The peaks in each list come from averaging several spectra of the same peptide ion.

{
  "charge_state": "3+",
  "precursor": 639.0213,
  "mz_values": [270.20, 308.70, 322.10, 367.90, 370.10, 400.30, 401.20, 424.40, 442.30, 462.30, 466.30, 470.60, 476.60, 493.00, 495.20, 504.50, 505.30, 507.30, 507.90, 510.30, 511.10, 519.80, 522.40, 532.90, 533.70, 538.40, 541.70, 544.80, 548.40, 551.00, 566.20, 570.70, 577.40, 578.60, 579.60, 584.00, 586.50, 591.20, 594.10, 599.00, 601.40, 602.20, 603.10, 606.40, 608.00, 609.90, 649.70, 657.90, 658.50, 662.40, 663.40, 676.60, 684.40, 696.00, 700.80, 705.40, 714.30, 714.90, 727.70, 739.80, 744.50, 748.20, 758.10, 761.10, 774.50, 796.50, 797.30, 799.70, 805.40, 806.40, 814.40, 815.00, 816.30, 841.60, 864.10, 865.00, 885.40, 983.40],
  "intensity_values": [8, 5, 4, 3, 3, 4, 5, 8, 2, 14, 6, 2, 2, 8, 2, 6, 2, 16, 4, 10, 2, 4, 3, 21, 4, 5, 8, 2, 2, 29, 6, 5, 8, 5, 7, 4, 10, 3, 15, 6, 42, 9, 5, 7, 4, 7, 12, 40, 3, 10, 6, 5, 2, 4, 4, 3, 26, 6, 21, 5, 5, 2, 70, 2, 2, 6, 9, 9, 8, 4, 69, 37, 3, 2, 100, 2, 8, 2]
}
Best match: TSVLSLLTSTLHSLESAR [99%]
Calculated mass: 1914.0422 Da | Backbone bonds with an ion: 9 of 17 | Taxon: Schizosaccharomyces pombe | Order not fixed by the main ion series: T1-S2, S5-L6, L7-T8, T10-L11, S13-L14, E15-R18
Fragment ions:
462.30: y4
662.40: y6 +SL
799.70: y7 +H
507.30: y9²⁺ +TL
551.00: y10²⁺ +S
657.90: y12²⁺ +LT
758.10: y14²⁺ +SL
814.40: y15²⁺ +L
864.10: y16²⁺ +V
401.20: b4
727.70: b14²⁺
601.40: b6 or y11²⁺
714.30: b7 or y13²⁺
663.40: y6 M+1

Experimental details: Sample from Schizosaccharomyces pombe. For these spectra the fragmentation method was CID. Fragment m/z values are accurate only to about 0.5.